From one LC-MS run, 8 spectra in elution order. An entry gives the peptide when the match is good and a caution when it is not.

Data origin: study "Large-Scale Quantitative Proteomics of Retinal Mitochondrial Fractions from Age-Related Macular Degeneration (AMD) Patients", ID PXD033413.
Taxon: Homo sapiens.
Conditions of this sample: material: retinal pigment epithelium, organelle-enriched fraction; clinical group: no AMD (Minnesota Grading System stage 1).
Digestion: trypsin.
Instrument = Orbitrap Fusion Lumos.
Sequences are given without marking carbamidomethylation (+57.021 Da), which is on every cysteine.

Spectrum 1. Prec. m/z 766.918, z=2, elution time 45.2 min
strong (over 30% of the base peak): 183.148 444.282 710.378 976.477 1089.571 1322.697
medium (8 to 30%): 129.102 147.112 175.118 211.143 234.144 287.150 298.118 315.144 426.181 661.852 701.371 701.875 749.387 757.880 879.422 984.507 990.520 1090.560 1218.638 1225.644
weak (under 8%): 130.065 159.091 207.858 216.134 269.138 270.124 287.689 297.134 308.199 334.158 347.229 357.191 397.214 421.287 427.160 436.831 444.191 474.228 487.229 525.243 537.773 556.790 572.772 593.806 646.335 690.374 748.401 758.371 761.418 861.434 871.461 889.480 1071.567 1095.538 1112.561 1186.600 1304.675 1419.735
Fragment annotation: [(147.11, "y1"), (234.14, "y2"), (347.23, "y3"), (444.28, "y4"), (984.51, "y9"), (1112.56, "y10"), (556.79, "y10 2+"), (1225.64, "y11"), (1322.70, "y12"), (661.85, "y12 2+"), (1419.74, "y13"), (710.38, "y13 2+"), (211.14, "b2"), (308.20, "b3"), (421.29, "b4"), (1089.57, "b10"), (1186.60, "b11"), (593.81, "b11 2+"), (129.10, "y1-H2O"), (216.13, "y2-H2O"), (1095.54, "y10-NH3"), (1304.68, "y12-H2O"), (701.37, "y13-H2O 2+"), (701.88, "y13-NH3 2+"), (1071.57, "b10-H2O"), (183.15, "a2")]
Sequence: IPPLQAD(-18.01)KEDPISK 40%; or IPPLQADKED(-18.01)PISK 40%; or IPPLQADKE(-18.01)DPISK 5%

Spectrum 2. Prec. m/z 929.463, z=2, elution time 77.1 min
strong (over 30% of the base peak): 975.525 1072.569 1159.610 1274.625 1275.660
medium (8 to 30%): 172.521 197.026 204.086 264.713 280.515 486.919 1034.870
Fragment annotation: [(975.53, "y9"), (1072.57, "y10"), (1159.61, "y11"), (1274.63, "y12")]
Sequence: SITGPGADSPPEGVFAVEK 60%; or something else 40%

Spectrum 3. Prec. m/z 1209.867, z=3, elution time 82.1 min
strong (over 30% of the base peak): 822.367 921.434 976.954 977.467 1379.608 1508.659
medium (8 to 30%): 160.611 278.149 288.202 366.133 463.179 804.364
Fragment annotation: [(278.15, "y2"), (822.37, "y7"), (921.43, "y8"), (1379.61, "y12"), (1508.66, "y13"), (804.36, "y7-H2O")]
Sequence: TSDPSAAVNHVSSTTSLGENYEDDDLVNSDEVMK at M+1 60%; or something else 40%

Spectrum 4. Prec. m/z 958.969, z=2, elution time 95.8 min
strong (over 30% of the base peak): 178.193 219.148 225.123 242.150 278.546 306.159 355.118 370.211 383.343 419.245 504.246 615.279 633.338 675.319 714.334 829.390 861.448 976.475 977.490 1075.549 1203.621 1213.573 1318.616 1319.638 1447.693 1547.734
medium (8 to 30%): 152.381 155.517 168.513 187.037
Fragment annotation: [(306.16, "y2"), (419.25, "y3"), (633.34, "y5"), (861.45, "y7"), (976.48, "y8"), (1075.55, "y9"), (1203.62, "y10"), (1318.62, "y11"), (1547.73, "y13"), (242.15, "b2"), (370.21, "b3"), (714.33, "b6"), (829.39, "y14-H2O 2+"), (225.12, "b2-NH3")]
Sequence: LQQTQN(+0.98)QVDEVVDIMR 98%
Backbone bonds with an ion: 10 of 15; Order taken from the database: L1-Q2, T4-Q5, E10-V11, V12-D13, M15-R16

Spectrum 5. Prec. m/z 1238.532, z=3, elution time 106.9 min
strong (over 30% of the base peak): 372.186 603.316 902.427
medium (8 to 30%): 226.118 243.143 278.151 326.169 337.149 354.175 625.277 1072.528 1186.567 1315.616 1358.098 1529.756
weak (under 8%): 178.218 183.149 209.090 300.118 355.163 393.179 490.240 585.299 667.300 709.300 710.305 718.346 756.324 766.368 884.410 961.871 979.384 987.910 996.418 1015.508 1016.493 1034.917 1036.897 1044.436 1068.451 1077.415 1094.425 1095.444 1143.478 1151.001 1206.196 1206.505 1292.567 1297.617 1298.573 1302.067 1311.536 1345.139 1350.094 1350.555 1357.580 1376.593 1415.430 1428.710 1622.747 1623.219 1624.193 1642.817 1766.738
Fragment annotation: [(278.15, "y2"), (393.18, "y3"), (603.32, "y5"), (718.35, "y6"), (902.43, "y8"), (1015.51, "y9"), (1072.53, "y10"), (1186.57, "y11"), (1315.62, "y12"), (1428.71, "y13"), (1529.76, "y14"), (1642.82, "y15"), (243.14, "b2"), (372.19, "b3"), (979.38, "b8"), (1094.43, "b9"), (585.30, "y5-H2O"), (884.41, "y8-H2O"), (1297.62, "y12-H2O"), (1298.57, "y12-NH3"), (1302.07, "y23-NH3 2+"), (1622.75, "y29-H3PO4 2+"), (226.12, "b2-NH3"), (354.18, "b3-H2O"), (355.16, "b3-NH3"), (667.30, "b6-H3PO4"), (766.37, "b7-H3PO4"), (996.42, "b9-H3PO4"), (1311.54, "b12-H3PO4"), (961.87, "b16-H2O 2+"), (1151.00, "b20-H3PO4 2+"), (1357.58, "b24-H3PO4 2+"), (300.12, "int PSD"), (326.17, "int DPL"), (625.28, "int PSDPLD")]
Sequence: NKEPS(+79.97)EVDDAEDKCENMITIENGIPSDPLDMK 95%
Backbone bonds with an ion: 16 of 31; Order taken from the database: N1-K2, P4-D8, A10-M17, P25-S26, P28-L29, M31-K32

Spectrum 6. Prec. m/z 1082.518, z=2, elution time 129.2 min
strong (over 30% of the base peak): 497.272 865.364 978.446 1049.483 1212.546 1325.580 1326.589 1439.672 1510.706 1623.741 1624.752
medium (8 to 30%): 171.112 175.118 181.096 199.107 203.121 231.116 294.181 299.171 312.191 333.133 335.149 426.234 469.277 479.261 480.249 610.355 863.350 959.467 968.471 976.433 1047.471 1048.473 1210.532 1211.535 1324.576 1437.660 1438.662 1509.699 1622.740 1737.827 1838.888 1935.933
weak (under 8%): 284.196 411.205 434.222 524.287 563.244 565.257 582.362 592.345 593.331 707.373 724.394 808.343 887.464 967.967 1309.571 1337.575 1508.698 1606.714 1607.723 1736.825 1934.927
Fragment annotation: [(175.12, "y1"), (335.15, "y2"), (434.22, "y3"), (863.35, "y7"), (976.43, "y8"), (1047.47, "y9"), (1210.53, "y10"), (1324.58, "y11"), (1437.66, "y12"), (1508.70, "y13"), (1622.74, "y14"), (231.12, "b2"), (563.24, "y4-H2O"), (411.21, "b4-H2O"), (524.29, "b5-H2O"), (203.12, "a2"), (1048.47, "y9 13C"), (1211.54, "y10 13C")]
Sequence: MVPTINAINYALGNE(-18.01)M(+15.99)VCR 85%; or something else 15%
Backbone bonds with an ion: 12 of 18; Order taken from the database: M1-V2, P3-I5, G13-M16

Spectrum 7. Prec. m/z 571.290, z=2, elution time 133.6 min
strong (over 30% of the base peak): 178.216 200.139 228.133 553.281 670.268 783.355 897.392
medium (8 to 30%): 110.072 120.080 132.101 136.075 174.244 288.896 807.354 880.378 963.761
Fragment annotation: [(132.10, "y1"), (670.27, "b6"), (783.36, "b7"), (897.39, "b8"), (880.38, "b8-NH3"), (200.14, "int IN-CO"), (228.13, "int IN"), (553.28, "int PPMIN")]
Sequence: CPSPPMINLI 80%; or something else 20%

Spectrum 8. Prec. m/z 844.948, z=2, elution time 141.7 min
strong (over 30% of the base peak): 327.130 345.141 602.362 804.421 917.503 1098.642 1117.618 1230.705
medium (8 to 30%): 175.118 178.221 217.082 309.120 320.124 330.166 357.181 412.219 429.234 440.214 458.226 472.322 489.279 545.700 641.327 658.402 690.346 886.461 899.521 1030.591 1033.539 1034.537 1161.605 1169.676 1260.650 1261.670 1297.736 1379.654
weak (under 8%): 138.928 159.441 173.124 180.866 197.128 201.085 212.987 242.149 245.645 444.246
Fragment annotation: [(175.12, "y1"), (472.32, "y4"), (658.40, "y5"), (1098.64, "y9"), (1169.68, "y10"), (1297.74, "y11"), (320.12, "b3")]
Sequence: GDFAQAAQQLWLALR at M+1 90%
Backbone bonds with an ion: 7 of 14; Order taken from the database: G1-F3, A7-L10, L12-L14